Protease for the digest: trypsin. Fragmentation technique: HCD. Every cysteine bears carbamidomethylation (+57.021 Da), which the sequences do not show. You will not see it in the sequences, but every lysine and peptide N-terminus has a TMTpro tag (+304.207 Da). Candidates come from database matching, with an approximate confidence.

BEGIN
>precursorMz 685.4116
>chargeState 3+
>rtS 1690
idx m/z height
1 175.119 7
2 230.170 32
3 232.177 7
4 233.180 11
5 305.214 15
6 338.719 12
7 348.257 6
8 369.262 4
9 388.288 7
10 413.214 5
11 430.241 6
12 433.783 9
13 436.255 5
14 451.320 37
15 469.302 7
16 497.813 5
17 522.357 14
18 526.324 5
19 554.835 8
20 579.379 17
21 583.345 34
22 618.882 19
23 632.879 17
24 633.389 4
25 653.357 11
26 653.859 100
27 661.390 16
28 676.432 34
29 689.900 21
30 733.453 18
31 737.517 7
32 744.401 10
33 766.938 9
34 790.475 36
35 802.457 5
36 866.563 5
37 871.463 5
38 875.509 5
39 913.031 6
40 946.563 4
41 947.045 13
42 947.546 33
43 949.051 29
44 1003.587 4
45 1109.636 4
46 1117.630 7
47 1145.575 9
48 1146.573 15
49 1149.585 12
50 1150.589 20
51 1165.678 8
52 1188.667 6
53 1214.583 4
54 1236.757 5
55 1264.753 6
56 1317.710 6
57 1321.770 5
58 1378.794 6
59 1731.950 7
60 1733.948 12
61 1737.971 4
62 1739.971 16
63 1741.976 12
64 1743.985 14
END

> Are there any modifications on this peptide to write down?
No reportable modification.

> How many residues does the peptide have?
The peptide has 14 residues.

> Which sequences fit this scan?
KEAGGGGVGGPGAK (99%)

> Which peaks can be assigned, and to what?
305.214 -> cleaved tag | 338.719 -> y4^2+ | 369.262 -> b1^2+ | 433.783 -> b2^2+ | 451.320 -> y1 | 469.302 -> b3^2+ | 497.813 -> b4^2+ | 522.357 -> y2 | 526.324 -> b5^2+ | 554.835 -> b6^2+ | 579.379 -> y3 | 583.345 -> b7^2+ | 632.879 -> b8^2+ | 661.390 -> b9^2+ | 676.432 -> y4 | 689.900 -> b10^2+ | 733.453 -> y5 | 737.517 -> b1 | 766.938 -> b12^2+ | 790.475 -> y6 | 802.457 -> b13^2+ | 866.563 -> b2 | 946.563 -> y8 | 1003.587 -> y9 | 1117.630 -> y11 | 1165.678 -> b7 | 1188.667 -> y12 | 1236.757 -> a8 | 1264.753 -> b8 | 1317.710 -> y13 | 1321.770 -> b9 | 1378.794 -> b10